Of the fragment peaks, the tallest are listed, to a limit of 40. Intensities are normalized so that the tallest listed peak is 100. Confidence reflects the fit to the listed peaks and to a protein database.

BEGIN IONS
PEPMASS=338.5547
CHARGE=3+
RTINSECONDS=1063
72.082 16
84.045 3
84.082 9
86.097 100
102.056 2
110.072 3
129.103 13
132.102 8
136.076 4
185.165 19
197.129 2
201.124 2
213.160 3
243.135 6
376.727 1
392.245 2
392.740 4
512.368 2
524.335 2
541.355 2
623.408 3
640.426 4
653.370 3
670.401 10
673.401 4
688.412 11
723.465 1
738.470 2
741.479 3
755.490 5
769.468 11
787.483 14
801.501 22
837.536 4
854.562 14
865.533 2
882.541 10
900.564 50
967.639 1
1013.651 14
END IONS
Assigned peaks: immonium L/I 86.097; y7 900.564; y6 801.501; a2 185.165; immonium V 72.082; precursor 1013.651; immonium K-NH3 84.082; y1 132.102; y2-H2O 243.135; y5 673.401; y6-NH3 2+ 392.740; immonium E-H2O 84.045; b2 213.160; int. VKRK 512.368; y6-H2O 2+ 392.245; b7-NH3 865.533; immonium E 102.056; int. KRKQ 541.355
Call: LVKRKQEL (probable)
PTMs: none | Chemical formula: C45H84N14O12 | Calculated mass: 1012.6393 Da | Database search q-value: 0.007 | From protein: Chromatin modification-related protein MEAF6 (MEAF6, Q9HAF1) | Organism: Homo sapiens | Precursor neutral mass: 1012.642 Da | Residues whose order the peaks leave open: R4-E7

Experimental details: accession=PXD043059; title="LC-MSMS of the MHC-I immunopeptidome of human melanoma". The sample is from Homo sapiens. Sample conditions: extract: MHC class I immunoprecipitated peptides. Take into account that no protease digestion was applied to these peptides. Data were collected on orbitrap.